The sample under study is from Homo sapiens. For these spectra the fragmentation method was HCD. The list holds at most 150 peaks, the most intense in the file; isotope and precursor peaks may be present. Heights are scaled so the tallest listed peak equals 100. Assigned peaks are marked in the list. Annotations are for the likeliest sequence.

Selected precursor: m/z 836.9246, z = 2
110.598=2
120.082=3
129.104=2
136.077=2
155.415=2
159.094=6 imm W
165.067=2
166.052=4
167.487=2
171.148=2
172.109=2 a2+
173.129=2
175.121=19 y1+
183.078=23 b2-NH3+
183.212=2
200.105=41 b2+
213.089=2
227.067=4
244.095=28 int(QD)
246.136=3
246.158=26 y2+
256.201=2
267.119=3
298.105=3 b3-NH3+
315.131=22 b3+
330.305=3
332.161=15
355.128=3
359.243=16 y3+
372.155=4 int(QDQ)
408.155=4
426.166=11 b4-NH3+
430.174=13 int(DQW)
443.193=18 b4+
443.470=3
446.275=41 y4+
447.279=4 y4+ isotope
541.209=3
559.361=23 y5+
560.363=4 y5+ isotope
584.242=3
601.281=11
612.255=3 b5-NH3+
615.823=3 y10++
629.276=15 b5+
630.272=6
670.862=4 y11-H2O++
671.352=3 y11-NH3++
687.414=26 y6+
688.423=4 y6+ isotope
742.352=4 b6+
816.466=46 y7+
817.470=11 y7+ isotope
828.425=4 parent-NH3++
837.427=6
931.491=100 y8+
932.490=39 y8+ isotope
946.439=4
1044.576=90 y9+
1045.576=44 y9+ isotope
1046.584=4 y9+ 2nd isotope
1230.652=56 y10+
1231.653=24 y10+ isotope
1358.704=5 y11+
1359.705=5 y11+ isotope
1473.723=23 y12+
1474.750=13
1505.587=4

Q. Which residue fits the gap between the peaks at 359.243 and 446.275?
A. Spacing 87.032 -> serine (S), residue mass 87.032.

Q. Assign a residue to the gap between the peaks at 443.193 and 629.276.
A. With a residue mass of 186.079, tryptophan (W) matches the gap of 186.083.

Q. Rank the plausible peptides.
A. AQDQWLDEQLSIAR (confidence 0.99)

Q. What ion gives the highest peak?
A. Peak at m/z 931.491, assigned y8+: the last 8 residues (DEQLSIAR), charge 1+.

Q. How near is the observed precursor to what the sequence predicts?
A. m/z (calc) = 836.9181; error = +7.8 ppm.

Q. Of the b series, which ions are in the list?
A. b2, b3, b4, b5 and b6.